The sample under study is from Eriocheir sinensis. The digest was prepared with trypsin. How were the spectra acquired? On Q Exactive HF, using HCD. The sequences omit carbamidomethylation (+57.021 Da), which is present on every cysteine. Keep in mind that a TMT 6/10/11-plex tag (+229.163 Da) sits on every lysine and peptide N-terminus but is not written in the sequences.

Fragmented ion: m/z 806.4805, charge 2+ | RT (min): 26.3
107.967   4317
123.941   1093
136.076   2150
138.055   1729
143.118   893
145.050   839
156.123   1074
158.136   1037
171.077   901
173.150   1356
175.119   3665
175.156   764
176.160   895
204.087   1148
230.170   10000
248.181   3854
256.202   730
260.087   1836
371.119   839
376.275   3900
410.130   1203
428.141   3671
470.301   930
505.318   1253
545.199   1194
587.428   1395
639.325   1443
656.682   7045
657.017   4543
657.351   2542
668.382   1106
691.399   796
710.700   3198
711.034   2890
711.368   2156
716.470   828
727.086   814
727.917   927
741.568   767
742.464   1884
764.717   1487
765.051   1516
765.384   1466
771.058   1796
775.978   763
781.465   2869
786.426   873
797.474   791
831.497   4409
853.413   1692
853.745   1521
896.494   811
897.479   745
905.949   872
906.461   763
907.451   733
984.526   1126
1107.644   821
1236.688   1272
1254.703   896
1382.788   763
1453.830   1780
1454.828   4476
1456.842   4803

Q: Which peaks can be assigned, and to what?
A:
y1	376.275
y2	505.318
y3	668.382
y4	781.465
y5	896.494
b1	587.428
b2	716.470
b3	831.497
b5	1107.644
b6	1236.688
precursor-H2O(2+)	797.474
imm Y	136.076
cleaved tag	230.170

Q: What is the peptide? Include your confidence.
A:
#1 KEDLYEK (0.99)

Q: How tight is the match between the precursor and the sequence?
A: The calculated value is m/z 806.4817, and the resulting error is -1.5 ppm.